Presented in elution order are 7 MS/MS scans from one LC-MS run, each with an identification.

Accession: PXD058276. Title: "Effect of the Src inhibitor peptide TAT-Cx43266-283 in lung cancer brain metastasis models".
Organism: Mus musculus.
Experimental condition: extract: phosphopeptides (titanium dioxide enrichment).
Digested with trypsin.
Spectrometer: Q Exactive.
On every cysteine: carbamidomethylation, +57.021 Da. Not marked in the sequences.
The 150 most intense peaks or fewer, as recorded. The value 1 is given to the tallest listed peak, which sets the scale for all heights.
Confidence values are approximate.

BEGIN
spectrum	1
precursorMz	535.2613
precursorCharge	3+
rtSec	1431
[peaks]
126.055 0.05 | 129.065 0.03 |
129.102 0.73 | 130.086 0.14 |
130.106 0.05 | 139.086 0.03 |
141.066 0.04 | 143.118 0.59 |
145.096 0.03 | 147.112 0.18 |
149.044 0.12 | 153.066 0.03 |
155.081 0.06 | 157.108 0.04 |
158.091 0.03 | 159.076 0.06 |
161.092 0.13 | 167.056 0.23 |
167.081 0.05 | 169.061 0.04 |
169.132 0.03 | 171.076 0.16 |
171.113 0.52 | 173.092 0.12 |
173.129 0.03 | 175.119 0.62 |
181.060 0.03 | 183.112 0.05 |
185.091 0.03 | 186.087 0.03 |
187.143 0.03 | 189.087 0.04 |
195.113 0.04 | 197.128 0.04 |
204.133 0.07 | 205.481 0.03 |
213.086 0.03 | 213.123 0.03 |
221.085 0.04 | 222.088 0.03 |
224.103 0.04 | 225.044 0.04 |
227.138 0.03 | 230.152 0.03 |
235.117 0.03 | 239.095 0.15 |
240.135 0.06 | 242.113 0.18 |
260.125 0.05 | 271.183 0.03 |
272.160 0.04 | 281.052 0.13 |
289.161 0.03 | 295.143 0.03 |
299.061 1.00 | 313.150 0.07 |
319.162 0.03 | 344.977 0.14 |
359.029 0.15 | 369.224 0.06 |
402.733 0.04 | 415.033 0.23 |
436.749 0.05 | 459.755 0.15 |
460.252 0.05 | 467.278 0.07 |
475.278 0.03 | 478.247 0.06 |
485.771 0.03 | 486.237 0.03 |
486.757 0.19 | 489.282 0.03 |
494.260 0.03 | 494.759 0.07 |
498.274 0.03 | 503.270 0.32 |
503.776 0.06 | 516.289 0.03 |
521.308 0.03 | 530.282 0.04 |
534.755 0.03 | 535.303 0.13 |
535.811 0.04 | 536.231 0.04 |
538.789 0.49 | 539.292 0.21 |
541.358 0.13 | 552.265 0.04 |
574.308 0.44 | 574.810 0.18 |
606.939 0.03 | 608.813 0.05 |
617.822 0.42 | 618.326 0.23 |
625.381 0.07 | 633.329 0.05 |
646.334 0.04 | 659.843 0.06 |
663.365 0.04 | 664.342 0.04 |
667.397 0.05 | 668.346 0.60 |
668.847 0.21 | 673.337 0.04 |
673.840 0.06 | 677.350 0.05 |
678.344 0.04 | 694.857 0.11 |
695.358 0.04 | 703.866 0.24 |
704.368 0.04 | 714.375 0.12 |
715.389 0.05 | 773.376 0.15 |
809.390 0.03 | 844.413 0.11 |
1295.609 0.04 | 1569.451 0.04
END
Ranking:
1. VATSAASGGHGS(+79.97)PLRR	confident, 99%
Marked peaks: {"175.119": "y1", "541.358": "y4", "271.183": "y4++", "552.265": "y10++", "171.113": "b2", "272.160": "b3", "157.108": "y1-H2O", "158.091": "y1-NH3", "667.397": "y6-H3PO4", "402.733": "y7-H3PO4++", "459.755": "y9-H3PO4++", "503.270": "y10-H3PO4++", "538.789": "y11-H3PO4++", "574.308": "y12-H3PO4++", "617.822": "y13-H3PO4++", "668.346": "y14-H3PO4++", "703.866": "y15-H3PO4++", "143.118": "a2", "141.066": "SA-H2O internal", "145.096": "AT-CO internal", "155.081": "AT-H2O internal", "159.076": "SA internal", "161.092": "TS-CO internal", "171.076": "TS-H2O internal", "173.092": "AT internal", "189.087": "TS internal", "242.113": "ATS-H2O internal", "260.125": "ATS internal", "460.252": "y9-H3PO4++ iso1", "503.776": "y10-H3PO4++ iso1", "539.292": "y11-H3PO4++ iso1", "574.810": "y12-H3PO4++ iso1", "618.326": "y13-H3PO4++ iso1", "668.847": "y14-H3PO4++ iso1", "704.368": "y15-H3PO4++ iso1"}

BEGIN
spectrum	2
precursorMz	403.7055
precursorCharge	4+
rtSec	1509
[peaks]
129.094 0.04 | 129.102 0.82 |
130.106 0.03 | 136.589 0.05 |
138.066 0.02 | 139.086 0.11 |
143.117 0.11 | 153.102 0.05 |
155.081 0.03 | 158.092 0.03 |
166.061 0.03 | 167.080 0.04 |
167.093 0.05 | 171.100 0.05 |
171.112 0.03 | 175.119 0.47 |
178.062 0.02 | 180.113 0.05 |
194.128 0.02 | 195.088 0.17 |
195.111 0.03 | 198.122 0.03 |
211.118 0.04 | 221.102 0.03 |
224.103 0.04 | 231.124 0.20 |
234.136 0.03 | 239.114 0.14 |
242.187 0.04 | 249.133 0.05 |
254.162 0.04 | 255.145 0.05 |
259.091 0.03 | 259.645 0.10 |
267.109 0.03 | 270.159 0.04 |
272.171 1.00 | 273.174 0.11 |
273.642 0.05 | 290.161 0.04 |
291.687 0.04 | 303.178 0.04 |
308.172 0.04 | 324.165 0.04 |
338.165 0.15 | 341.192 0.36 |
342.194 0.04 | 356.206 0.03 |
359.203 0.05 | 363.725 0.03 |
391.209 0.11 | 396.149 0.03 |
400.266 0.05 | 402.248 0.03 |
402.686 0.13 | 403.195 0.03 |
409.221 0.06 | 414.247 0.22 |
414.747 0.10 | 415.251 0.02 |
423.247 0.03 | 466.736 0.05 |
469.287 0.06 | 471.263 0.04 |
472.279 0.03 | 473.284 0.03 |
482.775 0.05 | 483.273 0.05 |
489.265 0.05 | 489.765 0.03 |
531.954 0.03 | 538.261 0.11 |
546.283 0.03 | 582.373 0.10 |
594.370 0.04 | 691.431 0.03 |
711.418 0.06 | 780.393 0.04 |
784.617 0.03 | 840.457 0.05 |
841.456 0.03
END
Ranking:
1. KHGLTHEELKS(+79.97)PR	confident, 98%
Marked peaks: {"175.119": "y1", "272.171": "y2", "136.589": "y2++", "466.736": "b8++", "158.092": "y1-NH3", "254.162": "y2-H2O", "255.145": "y2-NH3", "341.192": "y3-H3PO4", "171.100": "y3-H3PO4++", "469.287": "y4-H3PO4", "582.373": "y5-H3PO4", "291.687": "y5-H3PO4++", "711.418": "y6-H3PO4", "356.206": "y6-H3PO4++", "840.457": "y7-H3PO4", "489.265": "y8-H3PO4++", "249.133": "b2-NH3", "308.172": "HGL internal", "396.149": "HEE internal", "409.221": "HGLT internal", "273.174": "y2 iso1", "342.194": "y3-H3PO4 iso1", "489.765": "y8-H3PO4++ iso1", "841.456": "y7-H3PO4 iso1"}

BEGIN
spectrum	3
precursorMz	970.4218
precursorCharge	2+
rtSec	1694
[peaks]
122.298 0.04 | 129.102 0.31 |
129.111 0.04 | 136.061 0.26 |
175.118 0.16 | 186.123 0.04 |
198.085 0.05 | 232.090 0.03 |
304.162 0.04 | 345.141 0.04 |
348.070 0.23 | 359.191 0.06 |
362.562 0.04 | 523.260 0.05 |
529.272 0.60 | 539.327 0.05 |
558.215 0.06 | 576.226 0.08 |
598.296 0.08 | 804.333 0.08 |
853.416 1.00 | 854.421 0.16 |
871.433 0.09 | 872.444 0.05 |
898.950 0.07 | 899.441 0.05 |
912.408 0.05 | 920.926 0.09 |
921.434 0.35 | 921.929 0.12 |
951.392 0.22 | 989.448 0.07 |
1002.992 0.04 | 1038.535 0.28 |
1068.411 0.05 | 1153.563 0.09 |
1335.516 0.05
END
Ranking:
1. SGSSQELDGKPSAS(+79.97)PQER	fairly confident, 95%
Marked peaks: {"175.118": "y1", "304.162": "y2", "529.272": "y4", "951.392": "y8", "232.090": "b3", "576.226": "b6", "804.333": "b8", "989.448": "b10", "598.296": "y5-H3PO4", "853.416": "y8-H3PO4", "1038.535": "y10-H3PO4", "1153.563": "y11-H3PO4", "558.215": "b6-H2O", "921.434": "parent-H3PO4++", "186.123": "GK internal", "345.141": "SQE internal", "854.421": "y8-H3PO4 iso1", "921.929": "parent-H3PO4++ iso1"}

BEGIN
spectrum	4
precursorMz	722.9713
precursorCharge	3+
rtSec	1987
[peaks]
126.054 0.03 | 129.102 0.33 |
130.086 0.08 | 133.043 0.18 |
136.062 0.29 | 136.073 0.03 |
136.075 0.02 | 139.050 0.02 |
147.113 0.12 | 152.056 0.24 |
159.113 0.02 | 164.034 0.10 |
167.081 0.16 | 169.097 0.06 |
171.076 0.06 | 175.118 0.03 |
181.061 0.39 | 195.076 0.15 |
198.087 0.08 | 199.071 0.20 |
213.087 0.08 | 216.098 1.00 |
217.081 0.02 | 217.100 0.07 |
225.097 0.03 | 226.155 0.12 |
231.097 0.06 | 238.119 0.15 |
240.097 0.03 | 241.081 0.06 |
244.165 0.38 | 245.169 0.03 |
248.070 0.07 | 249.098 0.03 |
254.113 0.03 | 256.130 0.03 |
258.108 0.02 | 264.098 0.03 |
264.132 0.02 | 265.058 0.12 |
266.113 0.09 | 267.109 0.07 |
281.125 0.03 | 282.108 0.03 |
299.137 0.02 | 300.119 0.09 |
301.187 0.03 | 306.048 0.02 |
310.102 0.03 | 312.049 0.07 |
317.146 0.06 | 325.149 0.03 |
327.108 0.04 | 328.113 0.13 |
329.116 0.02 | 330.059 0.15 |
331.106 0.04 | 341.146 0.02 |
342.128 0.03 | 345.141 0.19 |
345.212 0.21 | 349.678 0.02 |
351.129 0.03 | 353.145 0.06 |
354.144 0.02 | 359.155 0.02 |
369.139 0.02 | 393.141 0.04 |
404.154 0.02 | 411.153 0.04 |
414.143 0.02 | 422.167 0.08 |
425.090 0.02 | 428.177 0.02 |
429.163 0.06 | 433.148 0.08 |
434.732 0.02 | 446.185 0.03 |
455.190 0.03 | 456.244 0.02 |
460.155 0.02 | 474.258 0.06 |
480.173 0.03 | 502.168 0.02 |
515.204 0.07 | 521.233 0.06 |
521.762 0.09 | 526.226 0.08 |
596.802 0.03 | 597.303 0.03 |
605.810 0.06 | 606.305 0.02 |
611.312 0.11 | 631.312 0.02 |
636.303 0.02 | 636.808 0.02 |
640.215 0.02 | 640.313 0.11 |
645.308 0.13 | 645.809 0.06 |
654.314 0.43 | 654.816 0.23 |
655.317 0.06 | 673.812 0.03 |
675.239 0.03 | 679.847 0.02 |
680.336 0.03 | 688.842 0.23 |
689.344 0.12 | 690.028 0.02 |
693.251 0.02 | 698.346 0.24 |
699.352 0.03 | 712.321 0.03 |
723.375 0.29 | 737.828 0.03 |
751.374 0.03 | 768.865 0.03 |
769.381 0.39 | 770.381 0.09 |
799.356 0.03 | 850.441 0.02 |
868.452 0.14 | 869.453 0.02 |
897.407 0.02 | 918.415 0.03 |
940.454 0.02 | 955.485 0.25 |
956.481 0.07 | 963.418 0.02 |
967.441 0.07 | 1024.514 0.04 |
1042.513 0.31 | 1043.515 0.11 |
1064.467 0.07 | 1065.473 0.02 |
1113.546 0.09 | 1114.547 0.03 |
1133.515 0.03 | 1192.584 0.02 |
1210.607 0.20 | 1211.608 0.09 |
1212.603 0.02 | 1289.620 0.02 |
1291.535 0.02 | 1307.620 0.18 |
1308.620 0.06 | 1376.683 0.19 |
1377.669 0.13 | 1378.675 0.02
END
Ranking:
1. SQETSCPS(+79.97)PASSVASHETPK	confident, 99%
Marked peaks: {"147.113": "y1", "244.165": "y2", "345.212": "y3", "474.258": "y4", "611.312": "y5", "698.346": "y6", "349.678": "y6++", "769.381": "y7", "868.452": "y8", "434.732": "y8++", "955.485": "y9", "1042.513": "y10", "521.762": "y10++", "1113.546": "y11", "1210.607": "y12", "605.810": "y12++", "737.828": "y14++", "216.098": "b2", "345.141": "b3", "446.185": "b4", "693.251": "b6", "129.102": "y1-H2O", "130.086": "y1-NH3", "226.155": "y2-H2O", "456.244": "y4-H2O", "680.336": "y6-H2O", "751.374": "y7-H2O", "850.441": "y8-H2O", "1024.514": "y10-H2O", "1192.584": "y12-H2O", "596.802": "y12-H2O++", "640.313": "y13-H3PO4++", "1376.683": "y14-H3PO4", "688.842": "y14-H3PO4++", "768.865": "y15-H3PO4++", "198.087": "b2-H2O", "199.071": "b2-NH3", "328.113": "b3-NH3", "428.177": "b4-H2O", "429.163": "b4-NH3", "515.204": "b5-H2O", "675.239": "b6-H2O", "317.146": "a3", "169.097": "PA internal", "213.087": "ET-H2O internal", "225.097": "SH internal", "231.097": "ET internal", "238.119": "PAS-H2O internal", "240.097": "QE-H2O internal", "248.070": "SC internal", "249.098": "HE-H2O internal", "256.130": "PAS internal", "258.108": "QE internal", "265.058": "PS(+79.97) internal", "267.109": "HE internal", "341.146": "QET-H2O internal", "359.155": "QET internal", "425.090": "CPS(+79.97) internal", "433.148": "PS(+79.97)PA internal", "455.190": "SHET internal", "133.043": "C(cam) immonium", "217.100": "b2 iso1", "245.169": "y2 iso1", "329.116": "b3-NH3 iso1", "597.303": "y12-H2O++ iso1", "689.344": "y14-H3PO4++ iso1", "699.352": "y6 iso1", "770.381": "y7 iso1", "869.453": "y8 iso1", "956.481": "y9 iso1", "1043.515": "y10 iso1", "1114.547": "y11 iso1", "1211.608": "y12 iso1", "1212.603": "y12 iso2"}

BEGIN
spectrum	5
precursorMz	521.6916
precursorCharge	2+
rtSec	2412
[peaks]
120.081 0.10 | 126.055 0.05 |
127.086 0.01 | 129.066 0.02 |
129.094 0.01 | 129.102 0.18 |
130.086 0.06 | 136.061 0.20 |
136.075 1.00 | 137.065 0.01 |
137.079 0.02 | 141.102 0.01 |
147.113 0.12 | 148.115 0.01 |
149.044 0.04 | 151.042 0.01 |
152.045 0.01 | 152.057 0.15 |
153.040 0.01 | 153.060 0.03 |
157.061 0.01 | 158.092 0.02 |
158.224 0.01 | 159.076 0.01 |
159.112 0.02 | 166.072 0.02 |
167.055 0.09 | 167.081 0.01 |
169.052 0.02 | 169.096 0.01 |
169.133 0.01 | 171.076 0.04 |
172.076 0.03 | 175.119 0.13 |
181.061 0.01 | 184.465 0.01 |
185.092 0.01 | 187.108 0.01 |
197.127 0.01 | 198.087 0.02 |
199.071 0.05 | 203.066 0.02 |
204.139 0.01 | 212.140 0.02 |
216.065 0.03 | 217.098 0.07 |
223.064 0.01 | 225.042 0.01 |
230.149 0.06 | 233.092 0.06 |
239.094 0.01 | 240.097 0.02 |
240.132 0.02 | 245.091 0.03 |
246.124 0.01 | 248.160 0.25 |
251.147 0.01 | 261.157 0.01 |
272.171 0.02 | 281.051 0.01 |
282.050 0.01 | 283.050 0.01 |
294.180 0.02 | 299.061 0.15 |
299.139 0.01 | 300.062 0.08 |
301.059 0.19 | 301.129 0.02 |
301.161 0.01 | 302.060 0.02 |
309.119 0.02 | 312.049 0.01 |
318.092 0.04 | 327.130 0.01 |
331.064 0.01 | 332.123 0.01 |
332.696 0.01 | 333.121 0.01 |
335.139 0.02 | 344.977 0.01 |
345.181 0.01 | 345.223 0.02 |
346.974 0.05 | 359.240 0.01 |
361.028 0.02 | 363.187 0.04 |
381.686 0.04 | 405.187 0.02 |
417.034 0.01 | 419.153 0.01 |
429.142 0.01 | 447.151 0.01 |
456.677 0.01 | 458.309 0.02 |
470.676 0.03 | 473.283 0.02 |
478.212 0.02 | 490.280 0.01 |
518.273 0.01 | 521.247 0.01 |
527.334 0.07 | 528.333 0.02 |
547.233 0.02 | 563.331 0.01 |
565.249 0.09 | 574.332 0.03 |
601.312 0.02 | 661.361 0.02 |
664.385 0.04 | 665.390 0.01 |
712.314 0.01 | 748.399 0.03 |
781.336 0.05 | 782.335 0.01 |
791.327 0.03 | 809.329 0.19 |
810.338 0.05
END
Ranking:
1. YS(+79.97)FSDDTK	confident, 99%
Marked peaks: {"147.113": "y1", "248.160": "y2", "363.187": "y3", "478.212": "y4", "565.249": "y5", "712.314": "y6", "129.102": "y1-H2O", "130.086": "y1-NH3", "230.149": "y2-H2O", "547.233": "y5-H2O", "781.336": "y7-H3PO4", "233.092": "b2-H3PO4", "203.066": "SD internal", "318.092": "SDD internal", "120.081": "F immonium", "136.075": "Y immonium", "137.079": "Y immonium iso1", "148.115": "y1 iso1", "782.335": "y7-H3PO4 iso1"}

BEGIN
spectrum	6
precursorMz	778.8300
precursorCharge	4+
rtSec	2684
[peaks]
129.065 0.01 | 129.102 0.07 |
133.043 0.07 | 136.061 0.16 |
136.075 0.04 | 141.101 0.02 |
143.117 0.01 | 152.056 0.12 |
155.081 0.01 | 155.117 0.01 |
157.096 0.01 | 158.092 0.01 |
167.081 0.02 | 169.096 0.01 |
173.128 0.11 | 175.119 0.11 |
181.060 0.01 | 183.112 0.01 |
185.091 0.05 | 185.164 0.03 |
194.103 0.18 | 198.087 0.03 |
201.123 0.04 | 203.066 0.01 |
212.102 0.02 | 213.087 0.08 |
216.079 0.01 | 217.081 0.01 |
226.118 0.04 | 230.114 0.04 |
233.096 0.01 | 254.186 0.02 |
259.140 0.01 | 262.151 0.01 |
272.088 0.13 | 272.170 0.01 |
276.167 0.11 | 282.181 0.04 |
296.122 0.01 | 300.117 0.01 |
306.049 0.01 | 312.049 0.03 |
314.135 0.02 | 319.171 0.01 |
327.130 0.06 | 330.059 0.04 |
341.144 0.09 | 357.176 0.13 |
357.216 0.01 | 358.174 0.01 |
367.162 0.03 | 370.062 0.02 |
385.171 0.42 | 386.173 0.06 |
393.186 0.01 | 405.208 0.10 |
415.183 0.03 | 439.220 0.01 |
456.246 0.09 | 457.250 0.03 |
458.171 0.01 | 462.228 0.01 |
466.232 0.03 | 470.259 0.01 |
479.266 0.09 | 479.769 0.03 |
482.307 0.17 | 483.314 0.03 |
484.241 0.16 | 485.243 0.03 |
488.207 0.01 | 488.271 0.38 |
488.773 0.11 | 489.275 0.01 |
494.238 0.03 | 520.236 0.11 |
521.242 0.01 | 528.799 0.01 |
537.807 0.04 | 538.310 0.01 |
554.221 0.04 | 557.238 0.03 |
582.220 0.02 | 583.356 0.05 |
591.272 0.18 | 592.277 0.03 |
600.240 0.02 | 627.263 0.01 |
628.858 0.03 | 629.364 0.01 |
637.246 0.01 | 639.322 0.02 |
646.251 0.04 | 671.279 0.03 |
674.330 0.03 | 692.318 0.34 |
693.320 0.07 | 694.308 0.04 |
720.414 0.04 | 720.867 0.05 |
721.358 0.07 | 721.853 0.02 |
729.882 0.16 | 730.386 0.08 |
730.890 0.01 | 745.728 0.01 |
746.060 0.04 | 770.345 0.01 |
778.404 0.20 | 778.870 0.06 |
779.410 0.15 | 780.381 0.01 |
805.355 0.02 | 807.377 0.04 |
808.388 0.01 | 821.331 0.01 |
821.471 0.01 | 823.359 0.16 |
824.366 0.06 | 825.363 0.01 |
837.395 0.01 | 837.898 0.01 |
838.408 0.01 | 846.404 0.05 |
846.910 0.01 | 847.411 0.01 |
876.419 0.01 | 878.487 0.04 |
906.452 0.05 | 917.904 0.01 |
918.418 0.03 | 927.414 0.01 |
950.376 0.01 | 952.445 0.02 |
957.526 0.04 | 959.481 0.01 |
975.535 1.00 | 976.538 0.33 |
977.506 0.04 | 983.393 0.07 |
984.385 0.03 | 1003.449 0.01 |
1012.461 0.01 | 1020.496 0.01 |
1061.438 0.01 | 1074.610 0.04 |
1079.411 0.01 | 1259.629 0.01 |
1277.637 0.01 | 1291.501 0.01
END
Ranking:
1. S(+79.97)QEMVHLVNKEPSETPDQCMTADETR	confident, 99%
Marked peaks: {"175.119": "y1", "276.167": "y2", "405.208": "y3", "520.236": "y4", "591.272": "y5", "692.318": "y6", "823.359": "y7", "983.393": "y8", "158.092": "y1-NH3", "259.140": "y2-NH3", "194.103": "y3-H2O++", "805.355": "y7-H2O", "198.087": "b2-H3PO4", "327.130": "b3-H3PO4", "458.171": "b4-H3PO4", "557.238": "b5-H3PO4", "807.377": "b7-H3PO4", "906.452": "b8-H3PO4", "1020.496": "b9-H3PO4", "1277.637": "b11-H3PO4", "639.322": "b11-H3PO4++", "846.404": "b15-H3PO4++", "952.445": "b17-H3PO4++", "296.122": "EPS-H2O internal", "314.135": "EPS internal", "341.144": "PDQ internal", "415.183": "PSET internal", "627.263": "PSETPD internal", "133.043": "C(cam) immonium", "521.242": "y4 iso1", "592.277": "y5 iso1", "693.320": "y6 iso1", "808.388": "b7-H3PO4 iso1", "824.366": "y7 iso1", "825.363": "y7 iso2", "846.910": "b15-H3PO4++ iso1", "847.411": "b15-H3PO4++ iso2"}

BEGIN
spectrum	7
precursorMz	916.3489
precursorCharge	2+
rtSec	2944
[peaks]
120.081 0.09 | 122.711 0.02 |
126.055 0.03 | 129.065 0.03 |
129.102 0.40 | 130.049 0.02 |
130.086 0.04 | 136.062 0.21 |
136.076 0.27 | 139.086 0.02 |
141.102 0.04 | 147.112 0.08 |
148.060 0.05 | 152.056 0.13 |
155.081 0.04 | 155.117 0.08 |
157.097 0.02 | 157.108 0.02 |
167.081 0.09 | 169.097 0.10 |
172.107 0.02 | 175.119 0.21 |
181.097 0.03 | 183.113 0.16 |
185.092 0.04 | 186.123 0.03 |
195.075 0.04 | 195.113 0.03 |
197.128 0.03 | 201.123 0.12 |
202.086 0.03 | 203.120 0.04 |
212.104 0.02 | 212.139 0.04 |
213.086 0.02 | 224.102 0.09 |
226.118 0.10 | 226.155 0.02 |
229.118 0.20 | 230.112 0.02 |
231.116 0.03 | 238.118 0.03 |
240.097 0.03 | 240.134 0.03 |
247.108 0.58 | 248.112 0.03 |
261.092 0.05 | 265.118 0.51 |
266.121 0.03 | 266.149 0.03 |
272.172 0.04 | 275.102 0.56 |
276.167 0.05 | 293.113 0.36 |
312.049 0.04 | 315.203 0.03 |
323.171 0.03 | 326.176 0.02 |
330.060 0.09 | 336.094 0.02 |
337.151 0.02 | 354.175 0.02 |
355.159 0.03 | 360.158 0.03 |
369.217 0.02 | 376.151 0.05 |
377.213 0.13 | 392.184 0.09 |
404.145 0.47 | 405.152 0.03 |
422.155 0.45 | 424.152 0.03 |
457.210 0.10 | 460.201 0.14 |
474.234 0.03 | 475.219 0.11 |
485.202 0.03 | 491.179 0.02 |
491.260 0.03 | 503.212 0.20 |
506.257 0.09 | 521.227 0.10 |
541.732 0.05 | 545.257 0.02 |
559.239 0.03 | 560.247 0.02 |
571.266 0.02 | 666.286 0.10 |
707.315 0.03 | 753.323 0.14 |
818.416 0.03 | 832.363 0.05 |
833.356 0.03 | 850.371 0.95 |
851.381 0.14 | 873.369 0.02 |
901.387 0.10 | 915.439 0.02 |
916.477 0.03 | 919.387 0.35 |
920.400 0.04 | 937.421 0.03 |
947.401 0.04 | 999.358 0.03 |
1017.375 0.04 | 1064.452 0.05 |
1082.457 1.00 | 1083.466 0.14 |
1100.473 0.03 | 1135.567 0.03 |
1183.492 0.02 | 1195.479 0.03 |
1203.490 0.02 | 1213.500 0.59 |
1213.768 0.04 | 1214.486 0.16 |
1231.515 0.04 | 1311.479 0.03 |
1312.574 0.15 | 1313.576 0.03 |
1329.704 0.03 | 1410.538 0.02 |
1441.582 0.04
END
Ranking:
1. EYEVMYS(+79.97)PSCETTR	confident, 99%
Marked peaks: {"175.119": "y1", "276.167": "y2", "377.213": "y3", "506.257": "y4", "666.286": "y5", "753.323": "y6", "850.371": "y7", "1017.375": "y8", "1311.479": "y10", "1410.538": "y11", "293.113": "b2", "422.155": "b3", "521.227": "b4", "157.108": "y1-H2O", "832.363": "y7-H2O", "919.387": "y8-H3PO4", "999.358": "y8-H2O", "460.201": "y8-H3PO4++", "1082.457": "y9-H3PO4", "541.732": "y9-H3PO4++", "1213.500": "y10-H3PO4", "1312.574": "y11-H3PO4", "275.102": "b2-H2O", "404.145": "b3-H2O", "503.212": "b4-H2O", "265.118": "a2", "157.097": "PS-CO internal", "167.081": "PS-H2O internal", "185.092": "PS internal", "201.123": "EV-CO internal", "203.120": "VM-CO internal", "229.118": "EV internal", "231.116": "VM internal", "360.158": "EVM internal", "392.184": "YEV internal", "136.076": "Y immonium", "266.121": "a2 iso1", "405.152": "b3-H2O iso1", "851.381": "y7 iso1", "1083.466": "y9-H3PO4 iso1", "1313.576": "y11-H3PO4 iso1"}